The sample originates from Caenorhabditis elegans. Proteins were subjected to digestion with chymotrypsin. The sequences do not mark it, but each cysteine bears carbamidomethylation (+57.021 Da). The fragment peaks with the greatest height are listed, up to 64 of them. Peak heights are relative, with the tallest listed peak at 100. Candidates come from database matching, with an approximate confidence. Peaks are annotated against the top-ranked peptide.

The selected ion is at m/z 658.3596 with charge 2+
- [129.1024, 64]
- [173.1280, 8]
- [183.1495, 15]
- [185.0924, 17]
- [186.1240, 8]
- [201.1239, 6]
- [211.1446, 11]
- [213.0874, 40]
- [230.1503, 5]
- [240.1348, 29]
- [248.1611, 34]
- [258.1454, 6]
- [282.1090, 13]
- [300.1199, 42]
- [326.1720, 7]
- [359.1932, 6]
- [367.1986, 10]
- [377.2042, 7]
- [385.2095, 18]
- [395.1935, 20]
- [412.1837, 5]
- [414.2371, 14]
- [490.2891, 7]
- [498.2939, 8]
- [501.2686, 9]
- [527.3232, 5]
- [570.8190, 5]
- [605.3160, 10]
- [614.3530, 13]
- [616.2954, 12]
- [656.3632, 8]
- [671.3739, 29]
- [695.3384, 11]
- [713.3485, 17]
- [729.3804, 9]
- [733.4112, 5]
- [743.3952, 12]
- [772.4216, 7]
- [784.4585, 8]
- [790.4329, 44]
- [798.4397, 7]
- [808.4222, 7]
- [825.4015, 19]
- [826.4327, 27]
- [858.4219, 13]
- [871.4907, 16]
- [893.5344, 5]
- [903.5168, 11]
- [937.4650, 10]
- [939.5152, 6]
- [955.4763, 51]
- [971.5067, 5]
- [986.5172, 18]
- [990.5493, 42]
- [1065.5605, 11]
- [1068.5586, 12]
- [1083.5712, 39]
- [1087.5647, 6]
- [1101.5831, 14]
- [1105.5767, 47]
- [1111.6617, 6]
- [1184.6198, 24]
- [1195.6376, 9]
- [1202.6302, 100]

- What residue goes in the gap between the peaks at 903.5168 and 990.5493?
  A gap of 87.0325 fits serine (S), residue mass 87.0320.

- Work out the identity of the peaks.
  y2 (248.16), y3 (377.20), y4 (490.29), y5 (605.32), y6 (733.41), y7 (790.43), y8 (903.52), y9 (990.55), y10 (1105.58), y11 (1202.63), b2 (211.14), b3 (326.17), b8 (826.43), b9 (939.52), b10 (1068.56), y2-H2O (230.15), y3-H2O (359.19), y7-H2O (772.42), y10-H2O (1087.56), y11-H2O (1184.62), b4-H2O (395.19), b8-H2O (808.42), a2 (183.15), a8 (798.44), internal SI-CO (173.13), internal PD-CO (185.09), internal GK (186.12), internal SI (201.12), internal PD (213.09), internal EK-H2O (240.13), internal EK (258.15), internal PDS-H2O (282.11), internal PDS (300.12), internal IGKD (414.24)

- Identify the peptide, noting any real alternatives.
  IPDSIGKDIEKT
Reliability: 0.99
Could also be: none in contention